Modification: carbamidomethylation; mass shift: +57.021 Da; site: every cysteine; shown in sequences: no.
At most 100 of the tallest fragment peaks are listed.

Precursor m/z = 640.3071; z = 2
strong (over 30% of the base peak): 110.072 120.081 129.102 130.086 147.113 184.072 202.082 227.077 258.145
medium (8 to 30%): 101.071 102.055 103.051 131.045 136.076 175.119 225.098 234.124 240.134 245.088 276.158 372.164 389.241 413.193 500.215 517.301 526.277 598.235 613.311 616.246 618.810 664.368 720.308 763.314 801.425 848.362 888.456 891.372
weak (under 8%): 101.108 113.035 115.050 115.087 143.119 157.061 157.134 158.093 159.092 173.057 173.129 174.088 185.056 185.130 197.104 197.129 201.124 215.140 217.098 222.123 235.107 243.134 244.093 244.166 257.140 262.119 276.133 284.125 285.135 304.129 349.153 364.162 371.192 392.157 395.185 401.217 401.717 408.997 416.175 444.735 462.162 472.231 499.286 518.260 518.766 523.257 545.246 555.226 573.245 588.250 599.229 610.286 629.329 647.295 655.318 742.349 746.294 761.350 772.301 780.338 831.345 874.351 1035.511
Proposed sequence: (+43.01)-SNFSHFQIEK
P(correct): 0.99
PTMs: carbamylation on the N-terminus
Chemical formula: C57H82N16O18
Monoisotopic mass: 1278.5993 Da
Precursor mass error: +0.3 ppm
Share of listed intensity explained: 71%
Protein: Aldo-keto reductase family 1 member B10 (AKR1B10, O60218)
Location: 160-169
Neutral mass: 1278.600 Da
Fragment assignments: 129.102 y1-H2O, 147.113 y1, 130.086 y1-NH3, 120.081 imm F, 258.145 y2-H2O, 110.072 imm H, 227.077 b2-H2O, 888.456 y7, 664.368 y5, 102.055 imm E, 276.158 y2, 245.088 b2, 891.372 b7, 801.425 y6, 389.241 y3, 131.045 b1, 372.164 FSH internal, 763.314 b6, 616.246 b5, 225.098 SH internal, 517.301 y4, 101.071 imm Q, 413.193 HFQ internal, 234.124 NF-CO internal, 103.051 a1, 526.277 HFQI internal, 598.235 b5-H2O, 285.135 HF internal, 215.140 IE-CO internal, 276.133 FQ internal, 874.351 b7-NH3, 1035.511 y8, 364.162 a3, 401.217 y6(2+), 444.735 y7(2+), 392.157 b3, 243.134 IE internal, 499.286 y4-H2O, 349.153 NFS internal, 746.294 b6-NH3, 101.108 imm K, 197.104 SH-CO internal, 462.162 b4-NH3, 518.766 y8(2+) 13C, 588.250 a5, 599.229 b5-NH3, 235.107 FS internal, 518.260 y8(2+), 262.119 NF internal, 217.098 FS-H2O internal, 371.192 QIE internal, 257.140 HF-CO internal

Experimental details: The sample under study is from Homo sapiens. Recorded for this sample: material: lung tissue; clinical group: lung squamous cell carcinoma tumor; method: label-free LC-MS/MS, Q Exactive, basic reversed-phase fractionation; fraction: bRPLC fraction 02. Method used for fragmentation: HCD.